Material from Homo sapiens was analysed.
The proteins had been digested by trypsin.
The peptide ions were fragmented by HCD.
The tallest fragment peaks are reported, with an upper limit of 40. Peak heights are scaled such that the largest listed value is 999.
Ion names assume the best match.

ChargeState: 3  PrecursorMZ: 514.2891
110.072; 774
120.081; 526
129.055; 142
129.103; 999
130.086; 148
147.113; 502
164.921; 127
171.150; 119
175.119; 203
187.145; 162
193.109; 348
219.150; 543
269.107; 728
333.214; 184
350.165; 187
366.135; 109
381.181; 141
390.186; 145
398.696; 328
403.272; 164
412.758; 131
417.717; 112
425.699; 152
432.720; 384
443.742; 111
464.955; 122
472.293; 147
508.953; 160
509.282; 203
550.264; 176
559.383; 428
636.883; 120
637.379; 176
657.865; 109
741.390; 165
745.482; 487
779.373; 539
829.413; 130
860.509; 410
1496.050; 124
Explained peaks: y1 147.113, y3 333.214, y5 559.383, y7 745.482, y8 860.509, y12^2 636.883, b2 269.107, b7^2 398.696, y1-18 129.103, y1-17 130.086, b3-18 350.165, imm. H 110.072, y12^2 M+1 637.379
Peptide call: HMVGQKDSVILSVK
Confidence in the match: 90%
Other contenders: none close
Cleavages seen: 6 of 13
Observed mass: 1539.845 Da